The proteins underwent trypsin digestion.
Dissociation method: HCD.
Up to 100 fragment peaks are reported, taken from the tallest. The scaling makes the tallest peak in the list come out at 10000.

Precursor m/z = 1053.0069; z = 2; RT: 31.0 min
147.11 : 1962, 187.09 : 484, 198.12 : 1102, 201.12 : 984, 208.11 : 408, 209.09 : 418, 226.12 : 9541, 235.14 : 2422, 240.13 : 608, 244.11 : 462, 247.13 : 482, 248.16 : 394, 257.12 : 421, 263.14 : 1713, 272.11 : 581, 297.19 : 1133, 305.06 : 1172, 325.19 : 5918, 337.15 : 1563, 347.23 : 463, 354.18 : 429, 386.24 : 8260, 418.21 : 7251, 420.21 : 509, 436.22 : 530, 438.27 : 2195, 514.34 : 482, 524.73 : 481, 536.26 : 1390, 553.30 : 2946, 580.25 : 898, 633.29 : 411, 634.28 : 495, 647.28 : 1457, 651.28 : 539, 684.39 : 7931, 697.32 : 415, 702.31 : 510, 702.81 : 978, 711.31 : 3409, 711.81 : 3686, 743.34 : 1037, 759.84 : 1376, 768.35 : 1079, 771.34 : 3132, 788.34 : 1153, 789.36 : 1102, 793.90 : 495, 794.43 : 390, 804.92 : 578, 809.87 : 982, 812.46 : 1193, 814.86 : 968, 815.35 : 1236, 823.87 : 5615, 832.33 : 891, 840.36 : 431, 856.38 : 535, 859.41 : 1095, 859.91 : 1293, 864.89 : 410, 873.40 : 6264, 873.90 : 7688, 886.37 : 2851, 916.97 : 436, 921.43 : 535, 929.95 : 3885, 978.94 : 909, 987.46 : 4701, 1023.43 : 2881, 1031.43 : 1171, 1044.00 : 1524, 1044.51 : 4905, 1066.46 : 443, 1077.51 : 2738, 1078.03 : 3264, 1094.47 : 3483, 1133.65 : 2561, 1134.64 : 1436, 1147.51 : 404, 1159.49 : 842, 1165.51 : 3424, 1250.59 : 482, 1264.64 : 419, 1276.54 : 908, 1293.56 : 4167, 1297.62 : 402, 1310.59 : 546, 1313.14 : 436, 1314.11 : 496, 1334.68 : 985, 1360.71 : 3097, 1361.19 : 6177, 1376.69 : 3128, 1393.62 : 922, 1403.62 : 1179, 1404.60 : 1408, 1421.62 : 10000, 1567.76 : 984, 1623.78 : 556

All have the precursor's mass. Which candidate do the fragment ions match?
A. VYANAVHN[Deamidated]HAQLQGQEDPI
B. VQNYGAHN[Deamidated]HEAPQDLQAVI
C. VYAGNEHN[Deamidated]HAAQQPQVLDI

Pick C, VYAGNEHN[Deamidated]HAAQQPQVLDI. Matches (b and y ions) = 3 for A, 1 for B and 19 for C.

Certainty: very high, 99%
Fragment matches:
b13: 1421.62
int(QP): 226.12
y6: 684.39
b16++ iso1: 873.90
b16++: 873.40
int(PQV): 325.19
b15++: 823.87
b18++: 987.46
b12: 1293.56
b17++: 929.95
b13++ iso1: 711.81
b10: 1094.47
b11: 1165.51
b13++: 711.31
b7: 771.34
int(PQVLD): 553.30
b9: 1023.43
b8: 886.37
a2: 235.14
int(PQVL): 438.27
b2: 263.14
p-H2O++: 1044.00
b12++: 647.28
b13-NH3: 1404.60
b14++: 759.84
b15-NH3++: 815.35
b13-H2O: 1403.62
int(QP-CO): 198.12
a7: 743.34
y12: 1334.68
b13-NH3++: 702.81
b15-H2O++: 814.86
a13: 1393.62
b18-NH3++: 978.94
b12-NH3: 1276.54
b17-NH3++: 921.43
b13-H2O++: 702.31
b6: 634.28
y2: 247.13
int(QQP): 354.18
int(QQ): 257.12
b16-NH3++: 864.89